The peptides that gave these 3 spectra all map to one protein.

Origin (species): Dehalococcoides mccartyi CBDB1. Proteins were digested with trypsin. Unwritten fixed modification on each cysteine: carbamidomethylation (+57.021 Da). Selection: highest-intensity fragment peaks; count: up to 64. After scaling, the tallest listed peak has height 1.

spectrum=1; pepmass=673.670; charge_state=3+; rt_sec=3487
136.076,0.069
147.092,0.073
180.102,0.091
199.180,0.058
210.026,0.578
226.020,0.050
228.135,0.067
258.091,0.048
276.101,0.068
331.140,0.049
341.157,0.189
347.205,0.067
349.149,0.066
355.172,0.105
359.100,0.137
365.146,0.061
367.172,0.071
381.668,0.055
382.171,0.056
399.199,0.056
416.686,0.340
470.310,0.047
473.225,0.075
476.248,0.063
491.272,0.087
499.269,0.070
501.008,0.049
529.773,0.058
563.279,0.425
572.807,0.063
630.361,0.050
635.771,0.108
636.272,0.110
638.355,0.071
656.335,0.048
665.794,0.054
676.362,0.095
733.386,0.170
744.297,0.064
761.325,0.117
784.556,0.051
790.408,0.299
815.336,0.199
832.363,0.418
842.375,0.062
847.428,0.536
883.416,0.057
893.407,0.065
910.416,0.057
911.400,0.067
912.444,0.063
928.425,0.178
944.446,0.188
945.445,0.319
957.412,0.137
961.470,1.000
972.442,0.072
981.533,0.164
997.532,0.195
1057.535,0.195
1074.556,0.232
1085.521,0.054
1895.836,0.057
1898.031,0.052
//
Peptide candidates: {"LM(+15.99)NNGTNALINGGGLSETAR": "99%"}
Explained peaks:
- 228.135: IN internal
- 347.205: y3+
- 476.248: y4+
- 563.279: y5+
- 676.362: y6+
- 733.386: y7+
- 744.297: b7-NH3+
- 761.325: b7+
- 790.408: y8+
- 815.336: b8-NH3+
- 832.363: b8+
- 847.428: y9+
- 928.425: b9-NH3+
- 944.446: y10-NH3+
- 945.445: b9+
- 961.470: y10+
- 1057.535: y11-NH3+
- 1074.556: y11+

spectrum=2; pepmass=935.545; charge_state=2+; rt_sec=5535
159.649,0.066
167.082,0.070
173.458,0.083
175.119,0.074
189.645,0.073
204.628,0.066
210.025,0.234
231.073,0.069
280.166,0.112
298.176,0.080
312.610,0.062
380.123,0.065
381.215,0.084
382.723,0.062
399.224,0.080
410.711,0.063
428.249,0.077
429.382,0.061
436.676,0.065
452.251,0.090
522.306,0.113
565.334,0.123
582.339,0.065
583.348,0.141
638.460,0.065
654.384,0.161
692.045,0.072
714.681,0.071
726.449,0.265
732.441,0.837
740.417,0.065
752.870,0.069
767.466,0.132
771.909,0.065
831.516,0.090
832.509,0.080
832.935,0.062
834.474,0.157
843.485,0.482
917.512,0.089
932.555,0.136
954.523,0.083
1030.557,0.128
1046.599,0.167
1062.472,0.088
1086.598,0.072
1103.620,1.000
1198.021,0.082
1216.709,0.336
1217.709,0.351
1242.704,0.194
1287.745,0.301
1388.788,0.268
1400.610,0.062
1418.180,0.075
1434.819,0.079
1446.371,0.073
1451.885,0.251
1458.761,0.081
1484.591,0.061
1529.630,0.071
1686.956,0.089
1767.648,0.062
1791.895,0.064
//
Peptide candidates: {"LAPSLTALGNTVPLSFLR": "99%"}
Explained peaks:
- 175.119: y1+
- 280.166: PSL-H2O internal
- 298.176: PSL internal
- 399.224: PSLT internal
- 522.306: y4+
- 565.334: b6-H2O+
- 583.348: b6+
- 654.384: b7+
- 732.441: y6+
- 767.466: b8+
- 831.516: y7+
- 834.474: y16-H2O++
- 843.485: y16++
- 932.555: y8+
- 1046.599: y9+
- 1086.598: y10-NH3+
- 1103.620: y10+
- 1216.709: y11+
- 1217.709: y11+ 13C
- 1287.745: y12+
- 1388.788: y13+

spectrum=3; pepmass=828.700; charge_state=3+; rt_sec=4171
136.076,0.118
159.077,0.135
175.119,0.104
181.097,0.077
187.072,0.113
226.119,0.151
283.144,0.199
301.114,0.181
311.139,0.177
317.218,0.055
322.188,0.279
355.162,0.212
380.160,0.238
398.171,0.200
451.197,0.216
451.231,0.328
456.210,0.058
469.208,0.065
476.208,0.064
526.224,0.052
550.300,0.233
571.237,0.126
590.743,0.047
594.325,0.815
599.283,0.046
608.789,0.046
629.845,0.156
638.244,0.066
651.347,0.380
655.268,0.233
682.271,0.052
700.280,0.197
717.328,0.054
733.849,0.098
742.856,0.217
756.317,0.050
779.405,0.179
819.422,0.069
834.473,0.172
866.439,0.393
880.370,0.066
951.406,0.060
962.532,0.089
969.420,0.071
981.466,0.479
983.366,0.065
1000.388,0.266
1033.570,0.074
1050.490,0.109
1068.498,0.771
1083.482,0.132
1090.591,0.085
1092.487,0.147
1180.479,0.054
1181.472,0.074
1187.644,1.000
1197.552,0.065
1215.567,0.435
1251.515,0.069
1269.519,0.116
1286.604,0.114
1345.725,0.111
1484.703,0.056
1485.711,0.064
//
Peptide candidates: {"DANPQETDEPTAFSDSQTVEFR": "99%"}
Explained peaks:
- 159.077: a2+
- 175.119: y1+
- 187.072: b2+
- 226.119: y3++
- 301.114: b3+
- 322.188: y2+
- 355.162: PQE internal
- 380.160: b4-H2O+
- 398.171: b4+
- 451.231: y3+
- 456.210: PQET internal
- 526.224: b5+
- 550.300: y4+
- 571.237: PQETD internal
- 599.283: y10-H2O++
- 638.244: b6-NH3+
- 651.347: y5+
- 655.268: b6+
- 700.280: PQETDE internal
- 733.849: y13-H2O++
- 742.856: y13++
- 756.317: b7+
- 779.405: y6+
- 866.439: y7+
- 981.466: y8+
- 983.366: b9-NH3+
- 1000.388: b9+
- 1050.490: y9-H2O+
- 1068.498: y9+
- 1083.482: y19-H2O++
- 1092.487: y19++
- 1180.479: b11-H2O+
- 1181.472: b11-NH3+
- 1197.552: y10-H2O+
- 1215.567: y10+
- 1251.515: b12-H2O+
- 1269.519: b12+
- 1286.604: y11+
- 1484.703: y13+
- 1485.711: y13+ 13C
Apparently also in the isolation window: YFSAPGAQGPYSLAVK/2 at m/z 828.43, with b2+ 311.139, y3+ 317.218, b4+ 469.208, y8+ 834.473, y9+ 962.532, y10+ 1033.570, y11+ 1090.591, y12+ 1187.644

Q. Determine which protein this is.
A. glutamine synthetase (glnA, A0A916NW37).

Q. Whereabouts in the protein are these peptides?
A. LMNNGTNALINGGGLSETAR (276-295), LAPSLTALGNTVPLSFLR (304-321), DANPQETDEPTAFSDSQTVEFR (358-379).

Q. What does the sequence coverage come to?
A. The protein has 501 residues and they cover 60 of them (12%).